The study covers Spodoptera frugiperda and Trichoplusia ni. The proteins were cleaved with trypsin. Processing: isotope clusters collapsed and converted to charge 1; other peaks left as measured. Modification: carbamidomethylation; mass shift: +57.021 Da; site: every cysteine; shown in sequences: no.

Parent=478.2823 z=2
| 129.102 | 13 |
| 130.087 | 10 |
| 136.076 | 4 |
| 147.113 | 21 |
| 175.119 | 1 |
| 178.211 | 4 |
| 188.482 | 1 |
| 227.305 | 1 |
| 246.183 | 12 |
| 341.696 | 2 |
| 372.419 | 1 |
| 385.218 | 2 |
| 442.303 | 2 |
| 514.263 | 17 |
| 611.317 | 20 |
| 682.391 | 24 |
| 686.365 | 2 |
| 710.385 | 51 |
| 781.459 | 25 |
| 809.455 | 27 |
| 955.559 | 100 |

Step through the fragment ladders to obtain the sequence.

The precursor has m/z 478.2823 and charge 2+, which gives a neutral mass of 954.550 Da.

y ions: C-terminus first, starting mass water plus a proton (19.018):
y1 147.113: +128.095 = K
y2 246.183: +99.070 = V
y4 442.303: +196.120 = possibly P + V (order not shown)
From the last y ion to the intact peptide (MH+): 513.25 = an unresolved gap

We read the b series from the N-terminus, starting from a proton (1.007):
b? 385.218: +384.211 = an unresolved gap
b? 514.263: +129.045 = E
b? 611.317: +97.054 = P
b? 710.385: +99.068 = V
b? 809.455: +99.070 = V
Beyond the last b ion, up to the whole peptide (MH+, less water): 128.09 = K

So far the sequence reads [384.211]EPVVK, with masses in place of the unread parts.

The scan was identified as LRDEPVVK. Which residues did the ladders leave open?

384.211 = LRD (calculated 384.212)
Calculated mass 954.550 Da; observed 954.550 Da.

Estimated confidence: firm
Explained peaks:
m/z 129.102: y1-H2O+
m/z 130.087: y1-NH3+
m/z 147.113: y1+
m/z 246.183: y2+
m/z 385.218: b3+
m/z 442.303: y4+
m/z 514.263: b4+
m/z 611.317: b5+
m/z 682.391: a6+
m/z 710.385: b6+
m/z 781.459: a7+
m/z 809.455: b7+
m/z 955.559: p+